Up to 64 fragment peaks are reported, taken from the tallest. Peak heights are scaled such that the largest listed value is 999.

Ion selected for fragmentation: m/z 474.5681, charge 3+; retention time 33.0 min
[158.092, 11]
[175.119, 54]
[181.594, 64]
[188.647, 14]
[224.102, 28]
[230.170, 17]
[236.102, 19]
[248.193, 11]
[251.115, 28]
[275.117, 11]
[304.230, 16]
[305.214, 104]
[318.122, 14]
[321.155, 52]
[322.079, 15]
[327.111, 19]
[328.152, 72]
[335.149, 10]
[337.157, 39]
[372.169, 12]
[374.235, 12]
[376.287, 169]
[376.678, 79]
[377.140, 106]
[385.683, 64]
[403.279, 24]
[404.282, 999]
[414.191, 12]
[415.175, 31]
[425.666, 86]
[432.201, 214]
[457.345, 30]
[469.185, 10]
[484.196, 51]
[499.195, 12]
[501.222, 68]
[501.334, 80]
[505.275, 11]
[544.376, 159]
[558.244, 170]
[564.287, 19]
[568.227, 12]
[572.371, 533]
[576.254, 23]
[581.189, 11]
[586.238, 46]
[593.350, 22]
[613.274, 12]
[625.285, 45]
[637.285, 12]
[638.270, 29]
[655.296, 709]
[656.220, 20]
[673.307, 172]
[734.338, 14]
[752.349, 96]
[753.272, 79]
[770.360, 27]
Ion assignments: y1 +R = 175.119, y2 +C[+57.0215] = 335.149, y3 +P = 432.201, y5 +GS[+79.9663] = 656.220, y6 +P = 753.272, y6(2+) = 377.140, y7(2+) +P = 425.666, b1 +[+304.2071]-V = 404.282, b2 +P = 501.334, b3 +A = 572.371, y1-NH3 = 158.092, y2-NH3 = 318.122, y3-H2O = 414.191, y3-NH3 = 415.175, y4-H3PO4 = 501.222, y4-H2O = 581.189, y4-H3PO4(2+) = 251.115, y5-H3PO4 = 558.244, y6-H3PO4 = 655.296, y6-H3PO4(2+) = 328.152, y7-H3PO4 = 752.349, y7-H3PO4(2+) = 376.678, a1 = 376.287, a3 = 544.376, internal PGS[+79.9663] = 322.079, whole tag = 305.214
Best candidate: [+304.2071]-VPAPPGS[+79.9663]PC[+57.0215]R
Confidence: almost certain, 99%
Competing matches: none close
Modified residues: a TMTpro tag on the N-terminus, phosphorylation on S7 and carbamidomethylation on C9; Theoretical neutral mass: 1420.6859 Da; Intensity explained: 81%; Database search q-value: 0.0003; Source protein: Protein PML (Pml, Q60953); Position in protein: 11-20; Protein's organism: Mus musculus; Measured neutral mass: 1420.682 Da; Order not fixed by the main ion series: G6-S7

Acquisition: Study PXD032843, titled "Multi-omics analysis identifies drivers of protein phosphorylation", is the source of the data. The sample was prepared from Mus musculus. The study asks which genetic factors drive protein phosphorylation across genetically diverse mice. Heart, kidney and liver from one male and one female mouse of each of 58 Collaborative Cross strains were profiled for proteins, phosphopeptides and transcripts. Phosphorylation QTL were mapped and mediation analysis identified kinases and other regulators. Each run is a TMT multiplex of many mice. Digestion: trypsin. Fragmentation: HCD.